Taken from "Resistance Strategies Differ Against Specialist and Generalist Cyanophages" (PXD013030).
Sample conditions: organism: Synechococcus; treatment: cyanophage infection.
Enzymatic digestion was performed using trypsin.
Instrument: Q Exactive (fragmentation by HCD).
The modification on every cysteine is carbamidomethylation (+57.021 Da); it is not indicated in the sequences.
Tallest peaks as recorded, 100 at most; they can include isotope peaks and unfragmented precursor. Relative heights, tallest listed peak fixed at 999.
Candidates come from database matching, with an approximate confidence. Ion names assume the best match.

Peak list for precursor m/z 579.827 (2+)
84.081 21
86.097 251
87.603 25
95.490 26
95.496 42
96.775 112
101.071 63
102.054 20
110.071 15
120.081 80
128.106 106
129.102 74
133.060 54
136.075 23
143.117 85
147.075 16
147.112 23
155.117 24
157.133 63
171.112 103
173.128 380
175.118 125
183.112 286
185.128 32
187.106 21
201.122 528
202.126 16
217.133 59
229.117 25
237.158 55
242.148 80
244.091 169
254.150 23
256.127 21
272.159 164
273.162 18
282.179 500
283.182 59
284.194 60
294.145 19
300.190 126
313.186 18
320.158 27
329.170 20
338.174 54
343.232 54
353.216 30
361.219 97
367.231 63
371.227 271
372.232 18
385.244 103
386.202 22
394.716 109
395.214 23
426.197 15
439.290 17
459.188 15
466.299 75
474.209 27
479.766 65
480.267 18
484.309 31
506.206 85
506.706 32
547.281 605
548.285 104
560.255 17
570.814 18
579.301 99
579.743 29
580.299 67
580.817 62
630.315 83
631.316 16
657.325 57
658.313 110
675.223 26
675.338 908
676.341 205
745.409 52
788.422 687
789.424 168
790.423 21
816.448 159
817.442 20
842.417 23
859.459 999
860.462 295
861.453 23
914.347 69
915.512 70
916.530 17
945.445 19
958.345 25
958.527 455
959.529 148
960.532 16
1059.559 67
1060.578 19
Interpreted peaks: imm. L/I (86.10), imm. Q (101.07), imm. E (102.05), internal VA-CO (143.12), internal AI-CO (157.13), internal VA (171.11), a2 (173.13), y1 (175.12), b2-H2O (183.11), internal AI (185.13), internal SV (187.11), b2 (201.12), b2 M+1 (202.13), internal IQ (242.15), internal TVA-H2O (254.15), internal TVA (272.16), internal TVA M+1 (273.16), b3-H2O (282.18), b3-H2O M+1 (283.18), internal VAI (284.19), b3 (300.19), internal AIQ (313.19), y6-H2O²⁺ (329.17), y6²⁺ (338.17), a4 (343.23), b4-H2O (353.22), y3 (361.22), b4 (371.23), b4 M+1 (372.23), internal TVAI (385.24), y7-NH3²⁺ (386.20), y7²⁺ (394.72), y7²⁺ M+1 (395.21), b5-H2O (466.30), y9²⁺ (479.77), y9²⁺ M+1 (480.27), b5 (484.31), y5 (547.28), y5 M+1 (548.29), precursor-H2O²⁺ (570.81), y6-H2O (657.33), y6-NH3 (658.31), y6 (675.34), y6 M+1 (676.34), y7 (788.42), y7 M+1 (789.42), y7 M+2 (790.42), y8 (859.46), y8 M+1 (860.46), y9 (958.53), y9 M+1 (959.53), y9 M+2 (960.53)
Candidates, best first: {"VTVAIQGESVR": 0.99}
Monoisotopic mass: 1157.6404 Da
Matched intensity: 80%
Backbone bonds with an ion: 7 of 10
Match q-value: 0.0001
Precursor neutral mass: 1157.639 Da